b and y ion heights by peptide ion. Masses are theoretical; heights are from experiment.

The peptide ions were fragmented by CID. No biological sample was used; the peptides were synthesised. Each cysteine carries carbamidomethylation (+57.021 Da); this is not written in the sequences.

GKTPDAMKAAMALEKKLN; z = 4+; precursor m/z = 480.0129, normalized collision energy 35
168.12 = 1 [y4+++]
186.12 = 14 [b2]
211.13 = 1 [y5+++]
246.14 = 1 [y2]
250.13 = 1 [b5++]
251.67 = 2 [y4++]
272.50 = 1 [y7+++]
277.15 = 1 [b8+++]
285.65 = 1 [b6++]
287.17 = 3 [b3]
316.18 = 1 [y8+++]
316.19 = 1 [y5++]
324.50 = 1 [b10+++]
351.17 = 1 [b7++]
363.54 = 1 [y10+++]
368.18 = 1 [b11+++]
372.73 = 4 [y6++]
374.24 = 2 [y3]
384.22 = 1 [b4]
391.86 = 1 [b12+++]
406.24 = 6 [y11+++]
408.25 = 2 [y7++]
415.22 = 1 [b8++]
429.56 = 2 [b13+++]
449.92 = 4 [y12+++]
450.73 = 1 [b9++]
473.60 = 18 [y13+++]
473.77 = 18 [y8++]
486.25 = 2 [b10++]
499.25 = 9 [b5]
502.33 = 5 [y4]
509.29 = 4 [y9++]
511.94 = 7 [y14+++]
515.27 = 1 [b15+++]
544.81 = 100 [y10++]
551.77 = 3 [b11++]
557.97 = 5 [b16+++]
570.29 = 5 [b6]
587.29 = 12 [b12++]
595.66 = 5 [b17+++]
608.86 = 15 [y11++]
631.38 = 6 [y5]
643.83 = 4 [b13++]
674.38 = 2 [y12++]
701.33 = 4 [b7]
708.35 = 1 [b14++]
709.90 = 4 [y13++]
744.46 = 3 [y6]
767.41 = 3 [y14++]
772.40 = 1 [b15++]
815.50 = 3 [y7]
815.94 = 3 [y15++]
829.42 = 1 [b8]
836.45 = 1 [b16++]
900.46 = 1 [b9]
930.51 = 1 [y17++]
946.54 = 1 [y8]
971.50 = 1 [b10]
1017.58 = 1 [y9]
1088.61 = 1 [y10]
1102.54 = 1 [b11]
1173.58 = 1 [b12]

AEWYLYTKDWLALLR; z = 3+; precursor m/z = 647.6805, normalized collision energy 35
201.09 = 1 [b2]
236.67 = 1 [y4++]
293.21 = 1 [y5++]
386.25 = 1 [y6++]
443.76 = 1 [y7++]
472.32 = 4 [y4]
558.33 = 14 [y9++]
585.78 = 100 [b9++]
639.86 = 1 [y10++]
663.31 = 28 [b5]
770.88 = 24 [b12++]
771.49 = 56 [y6]
777.94 = 82 [y12++]
826.38 = 18 [b6]
827.42 = 20 [b13++]
883.96 = 8 [b14++]
886.51 = 39 [y7]
927.42 = 12 [b7]
935.50 = 5 [y14++]
1014.61 = 4 [y8]
1055.52 = 5 [b8]
1115.66 = 1 [y9]
1170.55 = 26 [b9]
1278.72 = 1 [y10]
1356.63 = 20 [b10]
1391.80 = 1 [y11]
1469.71 = 1 [b11]
1540.75 = 1 [b12]
1554.87 = 1 [y12]
1653.83 = 1 [b13]

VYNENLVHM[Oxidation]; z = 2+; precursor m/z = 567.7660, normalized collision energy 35
166.05 = 4 [y1]
258.14 = 1 [y4++]
263.14 = 26 [b2]
303.11 = 35 [y2]
315.16 = 1 [y5++]
377.18 = 9 [b3]
402.18 = 38 [y3]
436.70 = 17 [y7++]
485.24 = 4 [b8++]
506.22 = 12 [b4]
515.26 = 18 [y4]
518.23 = 28 [y8++]
620.27 = 6 [b5]
629.31 = 29 [y5]
733.35 = 13 [b6]
758.35 = 21 [y6]
832.42 = 10 [b7]
872.39 = 100 [y7]
969.48 = 12 [b8]
1035.46 = 4 [y8]

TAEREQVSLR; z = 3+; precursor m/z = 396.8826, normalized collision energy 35
173.09 = 9 [b2]
175.12 = 1 [y1]
188.12 = 1 [y3++]
229.62 = 1 [b4++]
237.66 = 1 [y4++]
288.20 = 1 [y2]
294.14 = 1 [b5++]
301.68 = 1 [y5++]
302.13 = 1 [b3]
358.17 = 3 [b6++]
366.21 = 1 [y6++]
375.24 = 10 [y3]
407.71 = 2 [b7++]
444.26 = 5 [y7++]
451.22 = 1 [b8++]
458.24 = 1 [b4]
474.30 = 6 [y4]
507.76 = 1 [b9++]
508.78 = 100 [y8++]
544.30 = 18 [y9++]
587.28 = 1 [b5]
602.36 = 1 [y5]
715.34 = 1 [b6]
731.40 = 1 [y6]
814.41 = 1 [b7]
887.51 = 1 [y7]
901.44 = 1 [b8]

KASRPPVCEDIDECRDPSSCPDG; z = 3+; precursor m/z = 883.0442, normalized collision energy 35
287.17 = 1 [b3]
288.12 = 15 [y3]
319.19 = 1 [b6++]
443.27 = 3 [b4]
448.15 = 10 [y4]
513.26 = 2 [b9++]
535.18 = 3 [y5]
540.33 = 2 [b5]
570.78 = 11 [b10++]
622.21 = 2 [y6]
627.32 = 8 [b11++]
637.38 = 2 [b6]
640.24 = 2 [y11++]
684.83 = 17 [b12++]
719.27 = 31 [y7]
736.45 = 6 [b7]
749.35 = 9 [b13++]
754.29 = 3 [y13++]
829.37 = 9 [b14++]
834.29 = 5 [y8]
876.33 = 1 [y15++]
896.48 = 1 [b8]
907.42 = 10 [b15++]
956.34 = 9 [y16++]
964.93 = 100 [b16++]
990.39 = 4 [y9]
1005.88 = 1 [y17++]
1013.46 = 7 [b17++]
1025.52 = 2 [b9]
1054.40 = 1 [y18++]
1056.98 = 9 [b18++]
1100.49 = 26 [b19++]
1102.93 = 4 [y19++]
1140.55 = 5 [b10]
1150.43 = 9 [y10]
1180.51 = 59 [b20++]
1180.98 = 59 [y20++]
1224.50 = 5 [y21++]
1253.63 = 1 [b11]
1260.02 = 14 [y22++]
1279.47 = 7 [y11]
1286.55 = 1 [b22++]
1368.66 = 4 [b12]
1394.49 = 6 [y12]
1497.70 = 1 [b13]
1507.58 = 4 [y13]
1622.61 = 1 [y14]
1751.65 = 1 [y15]
1911.68 = 1 [y16]

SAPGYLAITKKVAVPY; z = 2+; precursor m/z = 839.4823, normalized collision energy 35
256.13 = 1 [b3]
279.13 = 33 [y2]
313.15 = 1 [b4]
378.20 = 3 [y3]
449.24 = 1 [y4]
453.28 = 1 [y8++]
476.21 = 2 [b5]
545.34 = 1 [y10++]
548.31 = 1 [y5]
589.30 = 3 [b6]
601.88 = 1 [y11++]
615.37 = 7 [b12++]
650.88 = 2 [b13++]
660.34 = 5 [b7]
676.40 = 4 [y6]
683.41 = 1 [y12++]
700.42 = 61 [b14++]
711.92 = 1 [y13++]
748.95 = 6 [b15++]
760.45 = 28 [y14++]
773.42 = 4 [b8]
795.97 = 1 [y15++]
804.50 = 4 [y7]
874.47 = 3 [b9]
905.55 = 6 [y8]
1002.56 = 2 [b10]
1018.63 = 4 [y9]
1089.67 = 5 [y10]
1130.66 = 4 [b11]
1202.75 = 3 [y11]
1229.73 = 7 [b12]
1300.76 = 9 [b13]
1365.81 = 1 [y12]
1399.83 = 100 [b14]
1422.84 = 1 [y13]
1496.88 = 1 [b15]
1519.89 = 1 [y14]

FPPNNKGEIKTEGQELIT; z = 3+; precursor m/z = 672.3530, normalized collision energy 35
233.15 = 2 [y2]
245.13 = 3 [b2]
342.18 = 1 [b3]
346.23 = 1 [y3]
378.20 = 1 [b7++]
442.72 = 1 [b8++]
456.22 = 1 [b4]
475.28 = 1 [y4]
499.26 = 2 [b9++]
563.31 = 3 [b10++]
566.32 = 1 [y10++]
570.27 = 2 [b5]
603.33 = 3 [y5]
659.35 = 2 [y12++]
660.36 = 30 [y6]
678.35 = 1 [b12++]
698.36 = 1 [b6]
723.40 = 1 [y13++]
755.38 = 1 [b7]
770.89 = 5 [b14++]
780.42 = 1 [y14++]
789.40 = 2 [y7]
835.41 = 17 [b15++]
837.44 = 1 [y15++]
884.43 = 3 [b8]
885.97 = 13 [y16++]
890.45 = 2 [y8]
891.95 = 100 [b16++]
934.49 = 2 [y17++]
948.50 = 38 [b17++]
997.51 = 1 [b9]
1018.54 = 1 [y9]
1125.61 = 1 [b10]
1131.63 = 1 [y10]
1226.65 = 1 [b11]